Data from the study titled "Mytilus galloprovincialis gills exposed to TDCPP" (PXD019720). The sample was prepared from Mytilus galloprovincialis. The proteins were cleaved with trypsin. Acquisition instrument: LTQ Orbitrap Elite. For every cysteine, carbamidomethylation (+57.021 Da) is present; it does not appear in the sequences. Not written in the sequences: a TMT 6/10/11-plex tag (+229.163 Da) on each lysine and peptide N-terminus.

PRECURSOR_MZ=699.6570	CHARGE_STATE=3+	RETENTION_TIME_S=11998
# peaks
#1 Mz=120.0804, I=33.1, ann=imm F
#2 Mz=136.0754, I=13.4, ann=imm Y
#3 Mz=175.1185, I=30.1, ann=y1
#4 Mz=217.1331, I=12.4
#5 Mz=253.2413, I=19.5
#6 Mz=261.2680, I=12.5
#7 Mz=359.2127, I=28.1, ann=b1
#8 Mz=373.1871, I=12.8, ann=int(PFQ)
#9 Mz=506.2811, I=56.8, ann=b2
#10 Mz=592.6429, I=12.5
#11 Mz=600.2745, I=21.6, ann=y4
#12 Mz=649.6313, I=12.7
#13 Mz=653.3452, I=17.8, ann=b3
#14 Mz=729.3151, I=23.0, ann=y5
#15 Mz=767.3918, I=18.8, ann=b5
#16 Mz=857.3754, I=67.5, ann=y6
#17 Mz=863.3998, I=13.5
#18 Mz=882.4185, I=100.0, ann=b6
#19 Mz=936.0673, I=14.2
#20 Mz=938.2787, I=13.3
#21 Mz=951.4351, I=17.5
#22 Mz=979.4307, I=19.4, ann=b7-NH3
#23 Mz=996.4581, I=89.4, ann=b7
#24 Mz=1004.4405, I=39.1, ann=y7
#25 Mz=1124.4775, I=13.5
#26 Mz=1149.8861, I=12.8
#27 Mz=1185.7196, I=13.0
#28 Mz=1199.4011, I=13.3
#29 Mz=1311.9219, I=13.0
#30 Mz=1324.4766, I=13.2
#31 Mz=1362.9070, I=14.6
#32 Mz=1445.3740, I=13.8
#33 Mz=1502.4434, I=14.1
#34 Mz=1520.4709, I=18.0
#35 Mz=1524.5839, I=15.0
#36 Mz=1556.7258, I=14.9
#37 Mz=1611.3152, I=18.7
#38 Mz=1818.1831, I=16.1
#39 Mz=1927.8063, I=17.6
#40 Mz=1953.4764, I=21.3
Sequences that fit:
* EFFGGDNPFQEFYDR (99%)
Elemental formula: C95[13C]4H130N21[15N]O29 | Theoretical neutral mass: 2095.9479 Da | Precursor error: +0.6 ppm | Share of listed intensity explained: 61% | Bond coverage: 11 of 14 | Protein match: DnaJ homolog subfamily B member 13 (MGAL_10B056970, A0A8B6DBX9) | Location: 103-117 | Protein's organism: Mytilus galloprovincialis